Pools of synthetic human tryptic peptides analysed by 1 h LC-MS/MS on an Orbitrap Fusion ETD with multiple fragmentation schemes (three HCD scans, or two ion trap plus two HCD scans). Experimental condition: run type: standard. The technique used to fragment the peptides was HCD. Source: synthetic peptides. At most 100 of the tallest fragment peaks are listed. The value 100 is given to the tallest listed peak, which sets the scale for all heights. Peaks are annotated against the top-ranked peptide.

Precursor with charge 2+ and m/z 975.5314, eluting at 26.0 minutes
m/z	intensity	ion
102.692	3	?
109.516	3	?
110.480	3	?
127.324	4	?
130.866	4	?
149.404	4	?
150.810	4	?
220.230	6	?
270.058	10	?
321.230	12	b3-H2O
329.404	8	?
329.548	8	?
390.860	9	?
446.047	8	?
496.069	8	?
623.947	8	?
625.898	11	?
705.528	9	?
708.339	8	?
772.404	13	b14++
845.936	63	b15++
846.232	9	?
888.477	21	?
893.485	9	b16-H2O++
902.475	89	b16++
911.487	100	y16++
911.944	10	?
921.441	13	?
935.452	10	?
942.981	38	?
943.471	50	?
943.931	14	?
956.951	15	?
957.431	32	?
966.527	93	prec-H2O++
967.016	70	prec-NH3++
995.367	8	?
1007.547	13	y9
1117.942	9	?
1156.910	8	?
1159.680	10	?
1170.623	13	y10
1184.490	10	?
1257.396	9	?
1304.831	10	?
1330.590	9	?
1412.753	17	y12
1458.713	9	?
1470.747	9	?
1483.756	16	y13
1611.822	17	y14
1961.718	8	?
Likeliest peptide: KPIQANQYNSRATAFIK
Reliability: 0.99
Modifications: none
Elemental formula: C87H140N26O25
Monoisotopic mass: 1949.0483 Da
Precursor mass error: -0.0 ppm
Bonds covered: 9 of 16
Residues the ladder does not order: P2-I3, N6-Q7, N9-A14